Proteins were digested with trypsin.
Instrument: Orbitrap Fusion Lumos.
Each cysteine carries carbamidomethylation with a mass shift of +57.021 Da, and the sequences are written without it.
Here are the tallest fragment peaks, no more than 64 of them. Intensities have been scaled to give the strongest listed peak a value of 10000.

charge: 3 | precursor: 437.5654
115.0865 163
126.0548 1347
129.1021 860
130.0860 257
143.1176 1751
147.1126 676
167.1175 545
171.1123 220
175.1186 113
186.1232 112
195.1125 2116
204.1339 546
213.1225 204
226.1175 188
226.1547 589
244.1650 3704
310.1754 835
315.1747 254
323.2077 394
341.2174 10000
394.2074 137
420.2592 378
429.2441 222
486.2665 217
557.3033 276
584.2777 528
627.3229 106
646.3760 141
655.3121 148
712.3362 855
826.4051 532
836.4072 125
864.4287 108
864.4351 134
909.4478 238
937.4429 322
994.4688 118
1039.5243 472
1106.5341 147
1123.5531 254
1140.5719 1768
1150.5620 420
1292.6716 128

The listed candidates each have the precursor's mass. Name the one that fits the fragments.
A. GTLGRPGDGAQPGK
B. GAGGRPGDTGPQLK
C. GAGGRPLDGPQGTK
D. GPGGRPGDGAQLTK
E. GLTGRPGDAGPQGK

Final answer: E, GLTGRPGDAGPQGK.

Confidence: 0.99
Annotated peaks:
mz,ion
147.1126,y1+
204.1339,y2+
429.2441,y4+
486.2665,y5+
557.3033,y6+
826.4051,y9+
1039.5243,y11+
1140.5719,y12+
171.1123,b2+
129.1021,y1-H2O+
130.0860,y1-NH3+
186.1232,y2-H2O+
1123.5531,y12-NH3+
864.4351,b10-H2O+
143.1176,a2+
244.1650,a3+
226.1175,int. AGP
315.1747,int. TGR